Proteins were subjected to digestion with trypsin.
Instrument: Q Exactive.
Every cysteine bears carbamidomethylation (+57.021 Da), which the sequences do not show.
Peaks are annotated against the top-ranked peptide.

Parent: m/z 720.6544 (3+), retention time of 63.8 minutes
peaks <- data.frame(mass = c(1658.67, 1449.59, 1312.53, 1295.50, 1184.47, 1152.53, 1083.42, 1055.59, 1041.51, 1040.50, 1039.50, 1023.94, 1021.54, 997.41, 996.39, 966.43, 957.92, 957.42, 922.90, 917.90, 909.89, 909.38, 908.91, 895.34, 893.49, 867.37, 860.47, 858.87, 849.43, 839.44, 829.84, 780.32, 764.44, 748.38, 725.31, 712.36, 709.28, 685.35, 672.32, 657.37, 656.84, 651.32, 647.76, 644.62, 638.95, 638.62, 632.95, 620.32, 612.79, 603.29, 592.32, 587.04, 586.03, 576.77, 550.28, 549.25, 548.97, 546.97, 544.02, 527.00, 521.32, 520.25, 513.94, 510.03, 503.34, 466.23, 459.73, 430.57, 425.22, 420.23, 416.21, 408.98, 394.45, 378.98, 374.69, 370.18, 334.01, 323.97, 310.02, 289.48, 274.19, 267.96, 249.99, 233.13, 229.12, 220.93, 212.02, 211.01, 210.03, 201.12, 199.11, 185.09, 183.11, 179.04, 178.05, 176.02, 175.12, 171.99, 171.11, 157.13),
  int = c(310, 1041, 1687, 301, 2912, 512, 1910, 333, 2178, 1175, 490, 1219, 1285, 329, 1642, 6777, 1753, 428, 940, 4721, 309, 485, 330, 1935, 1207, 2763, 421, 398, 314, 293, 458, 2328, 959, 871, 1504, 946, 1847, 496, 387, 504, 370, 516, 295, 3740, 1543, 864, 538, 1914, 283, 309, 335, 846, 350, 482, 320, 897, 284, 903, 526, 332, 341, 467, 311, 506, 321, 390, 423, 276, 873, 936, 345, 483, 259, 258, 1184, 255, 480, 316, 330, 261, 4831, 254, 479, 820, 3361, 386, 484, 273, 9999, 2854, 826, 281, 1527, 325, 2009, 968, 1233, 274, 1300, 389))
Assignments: y1+ +R = 175.12 | y2+ +V = 274.19 | y4+ +CD = 549.25 | y5+ +C = 709.28 | y6+ +A = 780.32 | y7+ +D = 895.34 | y8+ +T = 996.39 | y9+ +S = 1083.42 | y10+ +T = 1184.47 | y11+ +Q = 1312.53 | y12+ +H = 1449.59 | y12++ = 725.31 | y15++ +GNL = 867.37 | y16++ +T = 917.90 | y17++ +P = 966.43 | y17+++ = 644.62 | y18++ +D = 1023.94 | b2+ +ID = 229.12 | y11-NH3+ = 1295.50 | y11-H2O++ = 647.76 | y16-NH3++ = 909.38 | y17-H2O++ = 957.42 | y17-NH3++ = 957.92 | b5-H2O+ = 466.23 | b8-NH3++ = 416.21 | a2+ = 201.12 | internal PT-CO = 171.11 | internal PT = 199.11 | internal PTGN = 370.18 | internal PTGNLH = 620.32
ID: IDPTGNLHQTSTDACCDVR 0.99
Modified residues: only the fixed ones; Formula: C85H138N28O34S2; Precursor mass error: +1.9 ppm; Intensity explained: 53%; Bond coverage: 15 of 18; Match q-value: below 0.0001; Precursor neutral mass: 2158.941 Da